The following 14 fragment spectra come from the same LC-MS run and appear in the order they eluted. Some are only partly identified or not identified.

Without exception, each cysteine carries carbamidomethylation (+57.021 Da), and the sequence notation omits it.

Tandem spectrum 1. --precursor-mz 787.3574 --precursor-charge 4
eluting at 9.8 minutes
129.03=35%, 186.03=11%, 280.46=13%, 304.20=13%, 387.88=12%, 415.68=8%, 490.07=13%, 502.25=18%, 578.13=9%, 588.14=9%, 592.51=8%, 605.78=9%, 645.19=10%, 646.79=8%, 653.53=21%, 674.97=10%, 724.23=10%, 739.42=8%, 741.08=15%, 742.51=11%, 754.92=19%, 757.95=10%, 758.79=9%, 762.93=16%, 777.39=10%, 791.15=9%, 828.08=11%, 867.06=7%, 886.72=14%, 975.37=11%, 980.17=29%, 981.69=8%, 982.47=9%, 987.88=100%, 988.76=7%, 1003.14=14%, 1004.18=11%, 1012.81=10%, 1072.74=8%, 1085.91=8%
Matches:
- GKPPAHAGGGPPSQQQHHSASEPDWDADER: highly likely
Fragment matches:
| m/z | ion |
|---|---|
| 186.03 | b_2 |
| 304.20 | y_2 |
| 415.68 | b_10^2 |
| 490.07 | y_4 |
| 502.25 | y_8^2 |
| 588.14 | b_6 or y_5-17 |
| 739.42 | b_16-18^2 |
| 757.95 | y_13^2 |
| 791.15 | y_6 |
| 987.88 | y_28^3 |
| 1003.14 | y_8 |
| 1004.18 | y_8 isotope |
| 1072.74 | b_22^2 |

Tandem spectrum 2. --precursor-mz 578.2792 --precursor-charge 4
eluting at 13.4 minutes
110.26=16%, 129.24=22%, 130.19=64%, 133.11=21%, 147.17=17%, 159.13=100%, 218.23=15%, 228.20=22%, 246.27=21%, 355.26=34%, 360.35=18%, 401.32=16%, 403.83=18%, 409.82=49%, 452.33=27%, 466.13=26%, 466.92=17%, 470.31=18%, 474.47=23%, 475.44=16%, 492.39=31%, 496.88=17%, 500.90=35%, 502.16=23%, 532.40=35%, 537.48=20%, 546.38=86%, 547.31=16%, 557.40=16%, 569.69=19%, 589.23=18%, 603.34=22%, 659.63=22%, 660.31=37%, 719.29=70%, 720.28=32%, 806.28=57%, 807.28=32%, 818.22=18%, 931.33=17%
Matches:
- LNHNHSDICINWSGGLHHAK: almost certain
Fragment matches:
| m/z | ion |
|---|---|
| 110.26 | imm H |
| 129.24 | y_1-18 |
| 147.17 | y_1 |
| 159.13 | imm W |
| 218.23 | y_2 |
| 228.20 | b_2 |
| 355.26 | y_3 |
| 360.35 | y_7^2 |
| 403.83 | y_8^2 |
| 409.82 | b_7^2 |
| 466.13 | b_8^2 |
| 492.39 | y_4 |
| 546.38 | b_9^2 |
| 569.69 | b_15^3 |
| 719.29 | y_7 |
| 720.28 | y_7 isotope |
| 806.28 | y_8 |
| 807.28 | y_8 isotope |
| 818.22 | b_7 |
| 931.33 | b_8 |

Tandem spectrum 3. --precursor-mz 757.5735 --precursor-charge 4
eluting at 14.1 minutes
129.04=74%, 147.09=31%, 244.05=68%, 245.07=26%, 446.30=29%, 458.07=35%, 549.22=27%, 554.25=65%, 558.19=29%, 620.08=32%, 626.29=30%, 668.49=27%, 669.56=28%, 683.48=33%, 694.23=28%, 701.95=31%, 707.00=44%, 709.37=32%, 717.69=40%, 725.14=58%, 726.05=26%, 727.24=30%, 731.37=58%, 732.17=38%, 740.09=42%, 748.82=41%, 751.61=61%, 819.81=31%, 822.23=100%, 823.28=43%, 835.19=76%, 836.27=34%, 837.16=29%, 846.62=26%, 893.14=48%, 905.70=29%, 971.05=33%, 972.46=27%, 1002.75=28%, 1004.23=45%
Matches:
- DRNYASDAQQTTNHMNCNAGGYNAEPK: highly likely
Fragment matches:
| m/z | ion |
|---|---|
| 147.09 | y_1 |
| 244.05 | y_2 |
| 549.22 | b_4 |
| 558.19 | y_5 |
| 620.08 | b_5 |
| 669.56 | y_18^3 |
| 707.00 | b_6 |
| 822.23 | b_7 |
| 823.28 | b_7 isotope |
| 835.19 | y_8 |
| 836.27 | y_8 isotope |
| 893.14 | b_8 |
| 1004.23 | b_17^2 or y_18^2 |

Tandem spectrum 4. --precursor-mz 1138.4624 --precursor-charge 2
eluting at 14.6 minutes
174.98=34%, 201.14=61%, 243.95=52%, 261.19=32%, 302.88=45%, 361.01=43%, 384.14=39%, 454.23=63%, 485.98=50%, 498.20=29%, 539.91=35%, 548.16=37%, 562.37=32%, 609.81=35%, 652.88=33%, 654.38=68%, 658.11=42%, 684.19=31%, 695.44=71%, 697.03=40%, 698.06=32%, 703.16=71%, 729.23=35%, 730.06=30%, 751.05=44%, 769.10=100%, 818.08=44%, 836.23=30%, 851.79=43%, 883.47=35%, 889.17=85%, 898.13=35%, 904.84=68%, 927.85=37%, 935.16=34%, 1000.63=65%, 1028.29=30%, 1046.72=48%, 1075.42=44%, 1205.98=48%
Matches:
- AANNTADGAAGDGDWADGNGNADR: highly likely
Fragment matches:
| m/z | ion |
|---|---|
| 174.98 | y_1 |
| 361.01 | y_3 |
| 658.11 | b_7 |
| 703.16 | y_7 |
| 818.08 | y_8 |
| 889.17 | y_9 |
| 1075.42 | y_10 |

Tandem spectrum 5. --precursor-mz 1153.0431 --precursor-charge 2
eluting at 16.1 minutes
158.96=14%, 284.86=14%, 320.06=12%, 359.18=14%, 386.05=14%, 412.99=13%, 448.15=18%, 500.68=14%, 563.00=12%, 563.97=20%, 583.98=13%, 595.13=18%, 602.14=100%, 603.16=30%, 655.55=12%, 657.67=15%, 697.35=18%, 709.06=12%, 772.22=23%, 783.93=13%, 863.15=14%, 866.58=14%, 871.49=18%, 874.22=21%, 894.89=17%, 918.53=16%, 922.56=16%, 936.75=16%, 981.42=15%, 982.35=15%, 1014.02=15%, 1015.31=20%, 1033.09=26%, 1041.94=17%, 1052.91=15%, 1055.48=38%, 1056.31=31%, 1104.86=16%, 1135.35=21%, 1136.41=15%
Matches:
- NSAASSPASSSSSEPVSAVPTAADK: highly likely
Fragment matches:
| m/z | ion |
|---|---|
| 386.05 | y_4-18 |
| 412.99 | b_5-18 |
| 602.14 | y_6 |
| 603.16 | y_6 isotope |
| 772.22 | y_8 |
| 981.42 | y_21^2 |
| 1055.48 | y_11 |
| 1056.31 | y_11 isotope |

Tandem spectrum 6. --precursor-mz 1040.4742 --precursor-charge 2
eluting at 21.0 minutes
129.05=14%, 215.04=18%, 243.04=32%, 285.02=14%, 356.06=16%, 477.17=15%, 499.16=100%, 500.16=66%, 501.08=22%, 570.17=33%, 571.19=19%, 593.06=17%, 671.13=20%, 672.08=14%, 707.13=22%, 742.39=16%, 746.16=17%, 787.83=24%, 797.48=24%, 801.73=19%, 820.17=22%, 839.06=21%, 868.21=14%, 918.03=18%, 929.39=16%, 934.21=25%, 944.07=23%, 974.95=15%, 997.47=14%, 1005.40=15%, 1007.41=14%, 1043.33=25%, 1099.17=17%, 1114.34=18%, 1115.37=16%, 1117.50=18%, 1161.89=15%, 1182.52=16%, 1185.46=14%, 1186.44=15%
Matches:
- GLNAGNTMTSQANIDDGSWK: highly likely
Fragment matches:
| m/z | ion |
|---|---|
| 129.05 | y_1-18 |
| 285.02 | b_3 |
| 356.06 | b_4 |
| 477.17 | y_4 |
| 499.16 | a_6 |
| 707.13 | y_6 |
| 820.17 | y_7 |
| 929.39 | b_10-18 |
| 934.21 | y_8 |
| 1005.40 | y_9 |

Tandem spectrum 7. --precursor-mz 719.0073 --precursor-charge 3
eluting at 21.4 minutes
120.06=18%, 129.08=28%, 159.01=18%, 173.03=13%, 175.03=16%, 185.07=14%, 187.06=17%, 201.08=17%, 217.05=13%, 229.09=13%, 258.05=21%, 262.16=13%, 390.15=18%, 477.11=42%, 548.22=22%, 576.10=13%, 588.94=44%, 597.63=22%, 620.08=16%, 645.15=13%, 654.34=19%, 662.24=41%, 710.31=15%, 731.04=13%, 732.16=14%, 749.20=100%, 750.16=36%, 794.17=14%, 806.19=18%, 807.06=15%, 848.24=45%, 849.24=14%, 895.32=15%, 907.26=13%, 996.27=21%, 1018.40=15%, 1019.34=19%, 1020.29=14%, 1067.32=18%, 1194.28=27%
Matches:
- DYRPM[+15.9949]DLETGLVSNASGSAR: almost certain
Fragment matches:
| m/z | ion |
|---|---|
| 175.03 | y_1 |
| 229.09 | y_2-17 |
| 390.15 | y_4 |
| 477.11 | y_5 |
| 548.22 | y_6 |
| 588.94 | b_10-18^2 |
| 597.63 | b_10^2 |
| 645.15 | y_7-17 or b_11-18^2 |
| 654.34 | b_11^2 |
| 662.24 | y_7 |
| 732.16 | y_8-17 |
| 749.20 | y_8 |
| 750.16 | y_8 isotope |
| 794.17 | b_6 |
| 848.24 | y_9 |
| 849.24 | y_9 isotope |
| 907.26 | b_7 |
| 1018.40 | y_11 |
| 1019.34 | b_8-17 |
| 1020.29 | b_8-17 isotope |
| 1194.28 | b_10 |

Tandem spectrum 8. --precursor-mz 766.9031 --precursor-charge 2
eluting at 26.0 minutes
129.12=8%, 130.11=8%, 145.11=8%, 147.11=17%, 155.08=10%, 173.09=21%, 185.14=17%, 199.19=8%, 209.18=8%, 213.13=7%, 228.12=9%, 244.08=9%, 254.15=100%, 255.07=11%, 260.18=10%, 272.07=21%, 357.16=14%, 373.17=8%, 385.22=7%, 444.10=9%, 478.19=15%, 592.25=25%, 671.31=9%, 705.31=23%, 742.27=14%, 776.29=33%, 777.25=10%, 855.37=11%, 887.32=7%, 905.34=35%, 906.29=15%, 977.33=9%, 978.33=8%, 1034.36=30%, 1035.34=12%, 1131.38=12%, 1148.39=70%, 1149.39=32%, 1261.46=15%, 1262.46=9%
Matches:
- ATVINEEALNSMLK: almost certain
Fragment matches:
| m/z | ion |
|---|---|
| 129.12 | y_1-18 |
| 145.11 | a_2 |
| 147.11 | y_1 |
| 155.08 | b_2-18 |
| 173.09 | b_2 |
| 244.08 | a_3 |
| 254.15 | b_3-18 |
| 260.18 | y_2 |
| 272.07 | b_3 |
| 357.16 | a_4 |
| 373.17 | y_3-18 |
| 385.22 | b_4 |
| 478.19 | y_4 |
| 592.25 | y_5 |
| 705.31 | y_6 |
| 776.29 | y_7 |
| 777.25 | y_7 isotope |
| 887.32 | y_8-18 |
| 905.34 | y_8 |
| 906.29 | y_8 isotope |
| 1034.36 | y_9 |
| 1035.34 | y_9 isotope |
| 1131.38 | y_10-17 |
| 1148.39 | y_10 |
| 1149.39 | y_10 isotope |
| 1261.46 | y_11 |
| 1262.46 | y_11 isotope |

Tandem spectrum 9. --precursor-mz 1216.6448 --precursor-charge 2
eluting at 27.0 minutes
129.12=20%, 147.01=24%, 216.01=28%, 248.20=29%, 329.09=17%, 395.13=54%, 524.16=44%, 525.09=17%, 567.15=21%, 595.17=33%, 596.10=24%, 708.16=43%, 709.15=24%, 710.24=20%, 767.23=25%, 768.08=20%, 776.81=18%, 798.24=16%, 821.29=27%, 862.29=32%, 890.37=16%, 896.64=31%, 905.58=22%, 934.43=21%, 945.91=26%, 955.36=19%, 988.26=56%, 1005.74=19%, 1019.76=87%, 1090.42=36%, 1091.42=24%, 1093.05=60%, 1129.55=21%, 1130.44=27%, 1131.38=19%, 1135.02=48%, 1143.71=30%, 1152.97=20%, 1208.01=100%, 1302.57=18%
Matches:
- SQLEHILLRPDSYIGSVEFTK: almost certain
Fragment matches:
| m/z | ion |
|---|---|
| 147.01 | y_1 |
| 216.01 | b_2 |
| 248.20 | y_2 |
| 329.09 | b_3 |
| 395.13 | y_3 |
| 524.16 | y_4 |
| 525.09 | y_4 isotope |
| 567.15 | a_5 |
| 595.17 | b_5 |
| 708.16 | b_6 |
| 709.15 | b_6 isotope |
| 710.24 | y_6 |
| 767.23 | y_7 |
| 776.81 | b_13^2 |
| 821.29 | b_7 |
| 905.58 | b_16^2 |
| 934.43 | b_8 |
| 988.26 | y_17^2 |
| 1019.76 | b_18^2 |
| 1090.42 | b_9 |
| 1091.42 | b_9 isotope |
| 1093.05 | b_19^2 |
| 1130.44 | y_10 |
| 1131.38 | y_10 isotope |
| 1143.71 | b_20^2 |
| 1208.01 | p-18^2 |
| 1302.57 | b_11 |

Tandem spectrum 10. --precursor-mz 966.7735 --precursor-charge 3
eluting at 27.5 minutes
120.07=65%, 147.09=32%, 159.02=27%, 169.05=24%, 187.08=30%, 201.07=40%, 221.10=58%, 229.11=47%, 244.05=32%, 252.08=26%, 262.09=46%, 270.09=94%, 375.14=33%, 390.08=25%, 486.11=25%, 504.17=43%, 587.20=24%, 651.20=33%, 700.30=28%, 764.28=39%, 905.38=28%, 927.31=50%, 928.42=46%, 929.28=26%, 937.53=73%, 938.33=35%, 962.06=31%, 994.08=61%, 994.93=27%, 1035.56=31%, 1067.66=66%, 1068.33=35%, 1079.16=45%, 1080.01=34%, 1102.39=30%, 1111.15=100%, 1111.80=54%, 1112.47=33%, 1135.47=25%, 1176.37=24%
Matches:
- VSTFNESFLNENEHDSNAVLM[+15.9949]ELDK: highly likely
Fragment matches:
| m/z | ion |
|---|---|
| 120.07 | imm F |
| 147.09 | y_1 |
| 159.02 | a_2 |
| 169.05 | b_2-18 |
| 187.08 | b_2 |
| 262.09 | y_2 |
| 270.09 | b_3-18 |
| 375.14 | y_3 |
| 486.11 | y_4-18 |
| 504.17 | y_4 |
| 587.20 | y_15^3 |
| 651.20 | y_5 |
| 764.28 | y_6 |
| 937.53 | y_16^2 |
| 994.08 | y_17^2 |
| 1067.66 | y_18^2 |
| 1068.33 | b_19^2 |
| 1102.39 | y_19-17^2 or y_19-18^2 |
| 1111.15 | y_19^2 |
| 1135.47 | y_10 |

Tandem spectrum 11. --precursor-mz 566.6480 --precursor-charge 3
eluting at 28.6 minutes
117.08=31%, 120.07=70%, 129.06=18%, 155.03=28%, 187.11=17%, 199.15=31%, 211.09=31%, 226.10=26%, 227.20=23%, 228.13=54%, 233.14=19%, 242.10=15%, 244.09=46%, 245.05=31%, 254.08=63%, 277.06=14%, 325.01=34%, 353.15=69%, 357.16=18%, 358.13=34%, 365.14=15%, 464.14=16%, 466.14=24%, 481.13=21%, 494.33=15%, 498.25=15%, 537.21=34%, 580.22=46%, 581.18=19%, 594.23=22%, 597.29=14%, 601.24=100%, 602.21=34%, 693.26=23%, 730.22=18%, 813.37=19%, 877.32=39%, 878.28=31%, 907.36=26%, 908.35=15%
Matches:
- VQPGVVLQFEPM[+15.9949]LPK: almost certain
Fragment matches:
| m/z | ion |
|---|---|
| 120.07 | imm F |
| 129.06 | y_1-18 |
| 226.10 | y_2-18 |
| 228.13 | b_2 |
| 244.09 | y_2 |
| 325.01 | b_3 |
| 357.16 | y_3 |
| 365.14 | b_4-17 |
| 464.14 | b_5-17 |
| 481.13 | b_5 |
| 494.33 | y_8-18^2 |
| 580.22 | b_6 |
| 581.18 | b_6 isotope |
| 601.24 | y_5 |
| 602.21 | y_5 isotope |
| 693.26 | b_7 |
| 730.22 | y_6 |
| 877.32 | y_7 |

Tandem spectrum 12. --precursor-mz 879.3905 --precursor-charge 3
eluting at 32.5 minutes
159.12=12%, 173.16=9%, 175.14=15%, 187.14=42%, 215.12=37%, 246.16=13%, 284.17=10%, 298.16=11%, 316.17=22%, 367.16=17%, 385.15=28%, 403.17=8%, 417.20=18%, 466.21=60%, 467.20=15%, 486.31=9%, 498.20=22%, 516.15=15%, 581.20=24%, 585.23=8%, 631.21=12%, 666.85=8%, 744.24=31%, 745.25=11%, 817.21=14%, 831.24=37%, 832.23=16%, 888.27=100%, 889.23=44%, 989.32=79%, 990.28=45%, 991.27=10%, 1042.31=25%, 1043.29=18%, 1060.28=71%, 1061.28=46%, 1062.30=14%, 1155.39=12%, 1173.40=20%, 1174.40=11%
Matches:
- DVTSLDWNCDGSLLATGSYDGYAR: almost certain
Fragment matches:
| m/z | ion |
|---|---|
| 159.12 | imm W |
| 175.14 | y_1 |
| 187.14 | a_2 |
| 215.12 | b_2 |
| 246.16 | y_2 |
| 316.17 | b_3 or b_6^2 |
| 385.15 | b_4-18 |
| 403.17 | b_4 |
| 466.21 | y_4 |
| 467.20 | y_4 isotope |
| 498.20 | b_5-18 |
| 516.15 | b_5 |
| 581.20 | y_5 |
| 631.21 | b_6 |
| 666.85 | b_12-18^2 |
| 744.24 | y_6 |
| 745.25 | y_6 isotope |
| 817.21 | b_7 |
| 831.24 | y_7 |
| 832.23 | y_7 isotope |
| 888.27 | y_8 |
| 889.23 | y_8 isotope |
| 989.32 | y_9 |
| 990.28 | y_9 isotope |
| 1042.31 | y_10-18 |
| 1043.29 | y_10-18 isotope |
| 1060.28 | y_10 |
| 1061.28 | y_10 isotope |
| 1155.39 | y_11-18 |
| 1173.40 | y_11 |
| 1174.40 | y_11 isotope |

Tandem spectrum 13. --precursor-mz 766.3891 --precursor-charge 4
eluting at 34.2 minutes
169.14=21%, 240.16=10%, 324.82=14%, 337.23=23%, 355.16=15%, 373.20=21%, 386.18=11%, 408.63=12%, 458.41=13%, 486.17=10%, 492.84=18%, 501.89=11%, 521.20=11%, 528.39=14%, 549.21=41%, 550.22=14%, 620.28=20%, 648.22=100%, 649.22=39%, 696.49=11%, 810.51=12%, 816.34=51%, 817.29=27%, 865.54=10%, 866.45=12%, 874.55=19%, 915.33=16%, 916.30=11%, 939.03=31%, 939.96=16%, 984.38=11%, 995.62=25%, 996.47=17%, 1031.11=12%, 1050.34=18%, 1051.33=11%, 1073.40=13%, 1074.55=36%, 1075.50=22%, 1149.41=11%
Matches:
- RDNYVPAVSALEQDIIEVDADTKEMLK: almost certain
Fragment matches:
| m/z | ion |
|---|---|
| 324.82 | y_5^2 or b_5^2 |
| 373.20 | b_6^2 or y_3-18 |
| 386.18 | b_3 |
| 408.63 | b_7^2 |
| 458.41 | b_8^2 |
| 501.89 | b_9^2 |
| 549.21 | b_4 |
| 550.22 | b_4 isotope |
| 648.22 | y_5 or b_5 |
| 696.49 | y_12^2 |
| 810.51 | y_14^2 |
| 816.34 | b_7 |
| 817.29 | b_7 isotope |
| 865.54 | y_15-18^2 |
| 874.55 | y_15^2 |
| 915.33 | b_8 |
| 916.30 | b_8 isotope |
| 939.03 | y_16^2 |
| 984.38 | b_9-18 |
| 995.62 | y_17^2 |
| 1031.11 | y_18^2 |
| 1050.34 | y_9 |
| 1051.33 | y_9 isotope |
| 1073.40 | b_10 |
| 1074.55 | y_19^2 |
| 1149.41 | y_10 |

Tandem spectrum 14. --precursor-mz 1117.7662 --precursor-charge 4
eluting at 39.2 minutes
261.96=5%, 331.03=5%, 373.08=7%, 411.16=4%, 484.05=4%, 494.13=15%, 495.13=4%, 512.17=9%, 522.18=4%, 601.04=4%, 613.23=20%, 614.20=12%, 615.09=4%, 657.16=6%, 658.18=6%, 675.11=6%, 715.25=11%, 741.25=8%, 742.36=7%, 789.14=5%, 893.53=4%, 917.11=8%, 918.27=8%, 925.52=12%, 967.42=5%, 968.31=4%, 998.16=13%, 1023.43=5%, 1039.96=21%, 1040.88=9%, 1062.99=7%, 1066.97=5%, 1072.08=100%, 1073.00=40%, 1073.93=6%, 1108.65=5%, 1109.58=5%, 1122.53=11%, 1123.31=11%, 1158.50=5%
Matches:
- GFGLFSSDELQDIDEQMLQATPPVPTNSLASLSDWM[+15.9949]CHSK: about even
Fragment matches:
| m/z | ion |
|---|---|
| 522.18 | b_5 |
| 925.52 | y_16^2 |
| 1023.43 | y_18^2 |
| 1072.08 | y_19^2 |
| 1122.53 | y_20^2 |

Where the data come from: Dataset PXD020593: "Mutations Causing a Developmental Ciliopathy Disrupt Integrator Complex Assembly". The study covers Drosophila melanogaster and Homo sapiens. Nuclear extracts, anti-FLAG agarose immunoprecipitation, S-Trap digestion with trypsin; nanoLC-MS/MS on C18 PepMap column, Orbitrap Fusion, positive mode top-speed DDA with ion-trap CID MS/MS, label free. The sample: strain: S2. Peptides were produced with trypsin as the protease. Acquired on Orbitrap Fusion. The fragment scans are low resolution (about ±0.5 m/z).